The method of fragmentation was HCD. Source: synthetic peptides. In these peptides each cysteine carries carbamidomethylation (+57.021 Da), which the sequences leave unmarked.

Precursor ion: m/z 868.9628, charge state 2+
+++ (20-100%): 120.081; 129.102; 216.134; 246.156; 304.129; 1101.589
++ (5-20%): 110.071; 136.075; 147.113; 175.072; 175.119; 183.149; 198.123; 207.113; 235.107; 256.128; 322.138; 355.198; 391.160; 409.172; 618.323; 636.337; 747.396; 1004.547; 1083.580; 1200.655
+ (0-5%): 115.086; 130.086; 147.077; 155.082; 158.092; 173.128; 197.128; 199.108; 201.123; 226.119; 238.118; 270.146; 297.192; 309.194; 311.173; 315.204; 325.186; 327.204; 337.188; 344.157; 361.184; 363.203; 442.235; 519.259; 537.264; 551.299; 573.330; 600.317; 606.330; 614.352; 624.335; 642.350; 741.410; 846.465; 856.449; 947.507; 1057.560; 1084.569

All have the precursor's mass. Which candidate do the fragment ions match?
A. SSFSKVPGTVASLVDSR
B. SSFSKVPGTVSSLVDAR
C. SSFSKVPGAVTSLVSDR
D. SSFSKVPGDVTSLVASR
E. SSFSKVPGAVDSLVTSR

Select B (SSFSKVPGTVSSLVDAR). Tally of matched b and y ions: 13 for A, 16 for B, 11 for C, 11 for D and 12 for E.

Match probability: 99%
Assigned peaks:
- 175.119: y_1 +R
- 246.156: y_2 +A
- 361.184: y_3 +D
- 573.330: y_5 +LV
- 747.396: y_7 +SS
- 846.465: y_8 +V
- 947.507: y_9 +T
- 1004.547: y_10 +G
- 1101.589: y_11 +P
- 551.299: y_11^2
- 1200.655: y_12 +V
- 175.072: b_2 +SS
- 322.138: b_3 +F
- 409.172: b_4 +S
- 537.264: b_5 +K
- 636.337: b_6 +V
- 158.092: y_1-NH3
- 344.157: y_3-NH3
- 442.235: y_4-H2O
- 642.350: y_6-H2O
- 1083.580: y_11-H2O
- 1084.569: y_11-NH3
- 304.129: b_3-H2O
- 391.160: b_4-H2O
- 519.259: b_5-H2O
- 618.323: b_6-H2O
- 147.077: a_2
- 155.082: internal PG
- 173.128: internal TV-CO
- 197.128: internal VP
- 198.123: internal SK-H2O
- 201.123: internal TV
- 207.113: internal SF-CO
- 216.134: internal SK
- 235.107: internal SF
- 238.118: internal PGT-H2O
- 256.128: internal PGT
- 297.192: internal SKV-H2O
- 315.204: internal SKV
- 355.198: internal VPGT
- 363.203: internal FSK
- 120.081: imm F